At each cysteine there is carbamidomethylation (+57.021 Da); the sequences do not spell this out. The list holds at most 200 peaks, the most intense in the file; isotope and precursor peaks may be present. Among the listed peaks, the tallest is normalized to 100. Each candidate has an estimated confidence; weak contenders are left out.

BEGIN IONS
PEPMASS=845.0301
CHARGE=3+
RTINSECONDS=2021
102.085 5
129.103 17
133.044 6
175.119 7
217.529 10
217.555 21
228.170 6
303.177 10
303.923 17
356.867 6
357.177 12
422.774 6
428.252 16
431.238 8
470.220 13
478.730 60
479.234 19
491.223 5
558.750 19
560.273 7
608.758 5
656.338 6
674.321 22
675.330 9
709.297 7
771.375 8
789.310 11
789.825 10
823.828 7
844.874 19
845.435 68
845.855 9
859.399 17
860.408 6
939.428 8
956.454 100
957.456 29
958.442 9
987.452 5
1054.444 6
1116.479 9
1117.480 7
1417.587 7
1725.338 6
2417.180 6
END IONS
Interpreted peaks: y_1+ +R (175.119), y_2+ +Q (303.177), y_3+ +Q (431.238), y_4+ +E (560.273), y_5+ +N (674.321), y_7+ +GQ (859.399), y_8+ +P (956.454), y_8++ (478.730), y_9+ +C (1116.479), y_9++ (558.750), b_2+ +VK (228.170), b_4+ +AE (428.252), b_6+ +PM (656.338), b_7+ +D (771.375), b_9+ +TD (987.452), b_11++ +DN (608.758), b_13+ +SN (1417.587), b_13++ (709.297), b_14++ +C (789.310), y_8-NH3+ (939.428), y_8-NH3++ (470.220), imm. C(cam) (133.044), y_8++ isotope (479.234), y_5+ isotope (675.330), y_7+ isotope (860.408), y_8+ isotope (957.456), y_9+ isotope (1117.480)
Plausible peptides:
1. VKAEPMDTDDNSNCPGQNEQQR, 0.98
Theoretical neutral mass: 2532.0605 Da; Precursor mass error: +3.1 ppm; Bond coverage: 14 of 21; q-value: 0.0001; Protein: Mediator of RNA polymerase II transcription subunit 7 (Med7, Q9CZB6); Protein positions: 184-205; Precursor neutral mass: 2532.068 Da

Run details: The sample comes from Mus musculus. The sample: genotype: wild type; health: healthy. Digestion enzyme: trypsin. Fragmentation: HCD; instrument: Q Exactive HF-X.